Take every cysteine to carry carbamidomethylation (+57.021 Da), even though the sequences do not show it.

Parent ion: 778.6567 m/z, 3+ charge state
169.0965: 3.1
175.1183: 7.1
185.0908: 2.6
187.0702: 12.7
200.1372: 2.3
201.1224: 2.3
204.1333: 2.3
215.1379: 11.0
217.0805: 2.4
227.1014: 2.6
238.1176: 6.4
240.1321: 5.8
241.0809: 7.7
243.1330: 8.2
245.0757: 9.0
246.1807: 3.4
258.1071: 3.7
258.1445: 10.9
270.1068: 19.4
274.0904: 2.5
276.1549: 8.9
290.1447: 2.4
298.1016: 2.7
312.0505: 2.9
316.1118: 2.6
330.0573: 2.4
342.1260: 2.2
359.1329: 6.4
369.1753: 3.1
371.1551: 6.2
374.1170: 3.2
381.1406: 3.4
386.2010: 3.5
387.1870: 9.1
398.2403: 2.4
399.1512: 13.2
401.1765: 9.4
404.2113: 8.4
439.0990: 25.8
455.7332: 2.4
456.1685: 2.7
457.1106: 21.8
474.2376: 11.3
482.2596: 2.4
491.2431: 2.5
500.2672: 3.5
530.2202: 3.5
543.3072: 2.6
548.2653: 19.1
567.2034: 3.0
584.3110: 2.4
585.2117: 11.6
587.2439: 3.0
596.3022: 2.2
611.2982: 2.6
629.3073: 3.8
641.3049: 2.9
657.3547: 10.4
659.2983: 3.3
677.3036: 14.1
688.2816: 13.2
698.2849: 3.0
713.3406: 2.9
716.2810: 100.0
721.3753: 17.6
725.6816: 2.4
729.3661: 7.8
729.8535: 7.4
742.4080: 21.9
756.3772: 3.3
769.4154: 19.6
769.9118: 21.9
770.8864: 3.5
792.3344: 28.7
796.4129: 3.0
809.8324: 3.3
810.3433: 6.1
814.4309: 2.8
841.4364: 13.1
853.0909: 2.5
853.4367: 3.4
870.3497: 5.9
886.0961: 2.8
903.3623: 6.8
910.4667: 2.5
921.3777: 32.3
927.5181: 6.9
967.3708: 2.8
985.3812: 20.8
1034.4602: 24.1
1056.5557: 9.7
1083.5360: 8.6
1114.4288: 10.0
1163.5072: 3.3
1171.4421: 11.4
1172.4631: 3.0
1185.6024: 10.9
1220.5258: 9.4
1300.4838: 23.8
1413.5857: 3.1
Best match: REDEGEPGDEGQ[+0.9840]LEDEGSQEK [confident, 99%]
Modifications: deamidation on Q12; Monoisotopic mass: 2332.9415 Da; Cleavages seen: 16 of 20; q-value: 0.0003; Observed mass: 2332.948 Da; Residues whose order the peaks leave open: R1-D3, P7-G8, E20-K21
Explained peaks: 187.07 -> int(EG), 215.14 -> int(Q[+0.9840]L-CO), 217.08 -> int(ED-CO), 227.10 -> int(EP), 243.13 -> int(Q[+0.9840]L), 245.08 -> int(ED), 258.11 -> int(QE), 258.14 -> y2-H2O+, 270.11 -> int(PGD), 276.15 -> y2+, 298.10 -> int(EGE-H2O), 316.11 -> int(EGE), 374.12 -> int(EDE), 386.20 -> y3-H2O+, 387.19 -> y3-NH3+, 399.15 -> int(EPGD), 401.18 -> b3+, 404.21 -> y3+, 456.17 -> int(PGDEG), 491.24 -> y4+, 530.22 -> b4+, 548.27 -> y5+, 585.21 -> int(PGDEGQ[+0.9840]), 587.24 -> b5+, 659.30 -> y6-H2O+, 677.30 -> y6+, 716.28 -> b6+, 792.33 -> y7+, 809.83 -> y15++, 870.35 -> b8+, 903.36 -> y8-H2O+, 921.38 -> y8+, 967.37 -> b9-H2O+, 985.38 -> b9+, 1034.46 -> y9+, 1114.43 -> b10+, 1163.51 -> y10+, 1171.44 -> b11+, 1220.53 -> y11+, 1300.48 -> b12+, 1413.59 -> b13+

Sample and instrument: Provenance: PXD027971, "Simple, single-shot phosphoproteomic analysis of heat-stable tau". The study's record names Macaca mulatta and Rattus norvegicus. The sample: material: dorsolateral prefrontal cortex; time: 19.5 years of age; age group: aged, low tau phosphorylation; extract: heat-stable fraction, TiO2 phosphopeptide enrichment. The proteins had been digested by trypsin. Note that the instrument was Q Exactive.